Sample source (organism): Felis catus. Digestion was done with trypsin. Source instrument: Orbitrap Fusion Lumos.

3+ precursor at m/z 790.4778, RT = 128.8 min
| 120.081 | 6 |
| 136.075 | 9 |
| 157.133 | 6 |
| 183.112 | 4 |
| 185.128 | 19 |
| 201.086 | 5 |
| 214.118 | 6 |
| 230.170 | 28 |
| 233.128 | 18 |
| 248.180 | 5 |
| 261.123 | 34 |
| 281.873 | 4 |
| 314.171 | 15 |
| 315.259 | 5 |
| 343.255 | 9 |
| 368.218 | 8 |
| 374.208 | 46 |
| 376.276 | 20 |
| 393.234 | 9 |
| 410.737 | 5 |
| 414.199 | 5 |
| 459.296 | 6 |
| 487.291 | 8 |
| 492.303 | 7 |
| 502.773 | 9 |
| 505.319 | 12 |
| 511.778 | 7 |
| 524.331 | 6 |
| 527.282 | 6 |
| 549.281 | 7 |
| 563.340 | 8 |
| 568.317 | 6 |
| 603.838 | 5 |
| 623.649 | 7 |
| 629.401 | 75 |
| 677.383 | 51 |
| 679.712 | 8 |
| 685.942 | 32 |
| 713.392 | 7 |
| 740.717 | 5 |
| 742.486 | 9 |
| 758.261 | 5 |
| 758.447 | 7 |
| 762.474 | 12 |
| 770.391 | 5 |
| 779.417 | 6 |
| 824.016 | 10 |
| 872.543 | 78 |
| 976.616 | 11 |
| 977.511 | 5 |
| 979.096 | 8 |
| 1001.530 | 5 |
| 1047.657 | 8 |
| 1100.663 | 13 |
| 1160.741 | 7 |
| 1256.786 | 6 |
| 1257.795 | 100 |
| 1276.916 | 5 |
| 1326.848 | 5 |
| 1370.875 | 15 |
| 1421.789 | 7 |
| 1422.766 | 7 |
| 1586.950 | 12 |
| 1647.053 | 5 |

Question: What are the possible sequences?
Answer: IAEVGGVPYLLPLANK[+229.1629]EK[+229.1629]
Match confidence: almost certain, 99%

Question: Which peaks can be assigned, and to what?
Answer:
y1 +K[+229.1629]: 376.276
y2 +E: 505.319
y4 +NK[+229.1629]: 976.616
y5 +A: 1047.657
y5^2: 524.331
y6 +L: 1160.741
y7 +P: 1257.795
y7^2: 629.401
y8 +L: 1370.875
y8^2: 685.942
y9^2 +L: 742.486
y10^2 +Y: 824.016
y11^2 +P: 872.543
y14^2 +GGV: 979.096
b2 +IA: 185.128
b3 +E: 314.171
b6 +VGG: 527.282
a2: 157.133
internal AE: 201.086
internal VGG: 214.118
internal PY-CO: 233.128
internal PY: 261.123
internal PYL: 374.208
internal PYLL: 487.291
immonium Y: 136.075
tag ion: 230.170